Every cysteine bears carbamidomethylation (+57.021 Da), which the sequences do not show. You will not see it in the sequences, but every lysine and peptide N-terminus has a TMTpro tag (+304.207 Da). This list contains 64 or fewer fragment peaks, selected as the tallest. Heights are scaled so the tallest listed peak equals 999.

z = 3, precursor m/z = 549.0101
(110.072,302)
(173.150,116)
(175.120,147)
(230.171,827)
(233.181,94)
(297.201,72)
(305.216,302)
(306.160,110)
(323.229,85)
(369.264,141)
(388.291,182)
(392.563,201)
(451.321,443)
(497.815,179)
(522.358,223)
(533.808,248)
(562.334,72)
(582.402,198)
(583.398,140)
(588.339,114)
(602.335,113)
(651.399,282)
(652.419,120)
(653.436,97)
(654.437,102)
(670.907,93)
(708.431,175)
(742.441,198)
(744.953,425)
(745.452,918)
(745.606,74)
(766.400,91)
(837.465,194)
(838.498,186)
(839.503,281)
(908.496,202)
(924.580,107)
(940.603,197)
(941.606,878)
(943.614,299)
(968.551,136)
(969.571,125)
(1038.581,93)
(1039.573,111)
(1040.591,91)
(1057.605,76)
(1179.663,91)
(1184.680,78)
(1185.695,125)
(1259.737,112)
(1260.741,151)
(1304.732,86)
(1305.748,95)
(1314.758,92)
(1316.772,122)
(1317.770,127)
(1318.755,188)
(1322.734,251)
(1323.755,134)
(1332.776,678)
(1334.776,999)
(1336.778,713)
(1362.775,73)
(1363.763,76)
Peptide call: KAADEAK (highly likely)
Elemental formula: C54[13C]21H128N12[15N]6O21; Theoretical neutral mass: 1644.0028 Da; Intensity explained: 15%; Bonds covered: 5 of 6; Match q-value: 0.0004; Protein: ATP-dependent RNA helicase DHX15 (Dhx15, O35286); Protein positions: 608-614; Observed mass: 1644.008 Da; Stretches of unproven order: A3-D4
Marked peaks:
(110.072,302) "none"
(173.150,116) "none"
(175.120,147) "none"
(230.171,827) "none"
(233.181,94) "none"
(297.201,72) "none"
(305.216,302) "intact tag"
(306.160,110) "none"
(323.229,85) "none"
(369.264,141) "b1 2+"
(388.291,182) "none"
(392.563,201) "none"
(451.321,443) "y1"
(497.815,179) "b4 2+"
(522.358,223) "y2"
(533.808,248) "none"
(562.334,72) "b5 2+"
(582.402,198) "none"
(583.398,140) "none"
(588.339,114) "none"
(602.335,113) "none"
(651.399,282) "y3"
(652.419,120) "none"
(653.436,97) "none"
(654.437,102) "none"
(670.907,93) "none"
(708.431,175) "none"
(742.441,198) "none"
(744.953,425) "none"
(745.452,918) "none"
(745.606,74) "none"
(766.400,91) "none"
(837.465,194) "y5"
(838.498,186) "none"
(839.503,281) "none"
(908.496,202) "y6"
(924.580,107) "none"
(940.603,197) "none"
(941.606,878) "none"
(943.614,299) "none"
(968.551,136) "none"
(969.571,125) "none"
(1038.581,93) "none"
(1039.573,111) "none"
(1040.591,91) "none"
(1057.605,76) "none"
(1179.663,91) "none"
(1184.680,78) "none"
(1185.695,125) "none"
(1259.737,112) "none"
(1260.741,151) "none"
(1304.732,86) "none"
(1305.748,95) "none"
(1314.758,92) "none"
(1316.772,122) "none"
(1317.770,127) "none"
(1318.755,188) "none"
(1322.734,251) "none"
(1323.755,134) "none"
(1332.776,678) "none"
(1334.776,999) "none"
(1336.778,713) "none"
(1362.775,73) "none"
(1363.763,76) "none"

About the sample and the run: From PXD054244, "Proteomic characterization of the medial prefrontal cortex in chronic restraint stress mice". The sample was obtained from Mus musculus. Conditions of this sample: material: medial prefrontal cortex. Cleavage enzyme: trypsin. These spectra were measured on Orbitrap Fusion Lumos.